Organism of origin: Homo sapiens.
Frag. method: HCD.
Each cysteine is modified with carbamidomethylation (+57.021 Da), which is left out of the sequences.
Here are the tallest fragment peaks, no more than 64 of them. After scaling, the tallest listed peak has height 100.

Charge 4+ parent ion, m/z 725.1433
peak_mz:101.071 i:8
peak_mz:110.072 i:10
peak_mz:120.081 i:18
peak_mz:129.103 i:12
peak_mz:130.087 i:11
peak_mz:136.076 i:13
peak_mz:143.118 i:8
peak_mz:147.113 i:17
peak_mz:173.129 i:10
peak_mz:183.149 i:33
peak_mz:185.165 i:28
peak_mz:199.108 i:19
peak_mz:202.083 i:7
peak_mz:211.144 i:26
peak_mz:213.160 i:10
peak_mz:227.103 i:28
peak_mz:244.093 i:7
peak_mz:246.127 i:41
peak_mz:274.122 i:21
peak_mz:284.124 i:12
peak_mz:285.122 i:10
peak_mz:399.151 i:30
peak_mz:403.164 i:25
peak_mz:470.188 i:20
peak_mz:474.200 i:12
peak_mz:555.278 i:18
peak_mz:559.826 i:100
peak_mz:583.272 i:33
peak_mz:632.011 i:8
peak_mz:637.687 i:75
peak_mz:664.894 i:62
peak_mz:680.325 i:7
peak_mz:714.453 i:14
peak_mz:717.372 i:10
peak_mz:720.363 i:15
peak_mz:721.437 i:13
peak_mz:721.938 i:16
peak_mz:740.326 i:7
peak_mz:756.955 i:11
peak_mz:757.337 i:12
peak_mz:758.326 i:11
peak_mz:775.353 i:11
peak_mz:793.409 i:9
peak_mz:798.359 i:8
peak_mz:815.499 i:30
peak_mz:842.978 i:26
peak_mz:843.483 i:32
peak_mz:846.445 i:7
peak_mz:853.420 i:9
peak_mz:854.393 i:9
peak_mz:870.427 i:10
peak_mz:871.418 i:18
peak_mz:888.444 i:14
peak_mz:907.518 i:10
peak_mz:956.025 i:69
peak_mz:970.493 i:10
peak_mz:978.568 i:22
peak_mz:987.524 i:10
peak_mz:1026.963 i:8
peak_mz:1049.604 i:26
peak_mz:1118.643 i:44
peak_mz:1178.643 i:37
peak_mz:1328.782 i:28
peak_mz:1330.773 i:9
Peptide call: NSTLNTSGLVPEGDALPIPGAHRPGVVTK
Reliability: strong
Modifications: none
Molecular formula: C126H209N37O41
Calculated monoisotopic mass: 2896.5407 Da
Share of listed intensity explained: 66%
Bond coverage: 10 of 28
From protein: Cytosolic 10-formyltetrahydrofolate dehydrogenase (ALDH1L1, O75891)
Position in protein: 246-274
Organism: Homo sapiens
Order taken from the database: N1-S2, T3-G8, P11-E12, G13-D14, P17-I18, P19-T28
Assigned peaks: 559.826 y(11)++, 637.687 y(19)+++, 956.025 y(19)++, 664.894 y(13)++, 1118.643 y(11), 183.149 LP-CO internal, 583.272 PEGDAL internal, 843.483 y(17)++ isotope, 399.151 PEGD internal, 185.165 LV-CO internal, 1328.782 y(13), 227.103 PE internal, 842.978 y(17)++, 211.144 LP internal, 470.188 PEGDA internal, 199.108 PE-CO internal, 871.418 b(9)-NH3, 147.113 y(1), 721.938 y(14)++ isotope, 888.444 b(9), 721.437 y(14)++, 284.124 PEG internal, 129.103 y(1)-H2O, 756.955 y(15)++, 130.087 y(1)-NH3, 758.326 b(8)-NH3, 775.353 b(8), 110.072 imm. H, 970.493 b(10)-NH3, 213.160 LV internal, 870.427 b(9)-H2O, 285.122 b(3)-H2O, 202.083 b(2), 244.093 GDA internal